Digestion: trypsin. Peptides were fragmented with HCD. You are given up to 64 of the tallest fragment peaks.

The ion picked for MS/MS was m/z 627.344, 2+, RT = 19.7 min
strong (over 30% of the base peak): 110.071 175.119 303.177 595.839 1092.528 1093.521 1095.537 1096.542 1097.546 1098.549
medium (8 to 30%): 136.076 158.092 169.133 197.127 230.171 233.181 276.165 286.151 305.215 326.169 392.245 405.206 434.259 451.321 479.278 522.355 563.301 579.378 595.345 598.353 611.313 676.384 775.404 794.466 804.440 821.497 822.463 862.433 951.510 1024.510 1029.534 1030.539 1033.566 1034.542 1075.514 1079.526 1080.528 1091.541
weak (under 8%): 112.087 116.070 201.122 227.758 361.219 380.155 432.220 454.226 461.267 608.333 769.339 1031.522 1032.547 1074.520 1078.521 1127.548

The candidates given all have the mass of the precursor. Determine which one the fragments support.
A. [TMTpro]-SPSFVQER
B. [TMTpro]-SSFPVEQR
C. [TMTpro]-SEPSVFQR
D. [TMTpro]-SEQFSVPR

B.

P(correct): 0.95
Fragment assignments: y1+ +R (175.119) | y2+ +Q (303.177) | y3+ +E (432.220) | y6+ +FPV (775.404) | y7+ +S (862.433) | b1+ +[TMTpro]-S (392.245) | b2+ +S (479.278) | b5+ +FPV (822.463) | b6+ +E (951.510) | y1-NH3+ (158.092) | y2-NH3+ (286.151) | y5-NH3+ (611.313) | b2-H2O+ (461.267) | b3-H2O+ (608.333) | a3+ (598.353) | int PVE (326.169) | int PVEQ (454.226) | imm R-NH3 (112.087) | tag ion (305.215)